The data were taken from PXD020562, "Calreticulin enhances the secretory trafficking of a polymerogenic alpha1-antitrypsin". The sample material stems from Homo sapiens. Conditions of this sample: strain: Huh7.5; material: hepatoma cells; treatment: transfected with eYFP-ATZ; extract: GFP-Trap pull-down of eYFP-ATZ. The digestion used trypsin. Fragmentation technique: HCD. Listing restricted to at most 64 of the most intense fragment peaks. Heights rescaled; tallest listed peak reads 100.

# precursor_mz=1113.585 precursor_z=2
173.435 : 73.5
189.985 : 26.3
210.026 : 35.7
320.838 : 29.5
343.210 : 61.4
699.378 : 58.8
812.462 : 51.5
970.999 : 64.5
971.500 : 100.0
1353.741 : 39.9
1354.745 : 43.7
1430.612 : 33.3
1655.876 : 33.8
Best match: TALPTSGSSAGELELLAGEVPAR (prob. 90%)
Mods: none
Molecular formula: C95H160N26O35
Monoisotopic mass: 2225.1539 Da
Intensity explained: 64%
Backbone bonds with an ion: 5 of 22
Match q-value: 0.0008
Protein match: Epsin-1 (EPN1, Q9Y6I3)
Organism: Homo sapiens
Neutral mass: 2225.155 Da
Stretches of unproven order: T1-L3, P4-A10, G11-L15, A17-V20, P21-R23
Assigned peaks: 343.210 [y(3)], 699.378 [y(7)], 812.462 [y(8)], 1353.741 [y(13)], 970.999 [y(20)^2], 971.500 [y(20)^2 isotope], 1354.745 [y(13) isotope]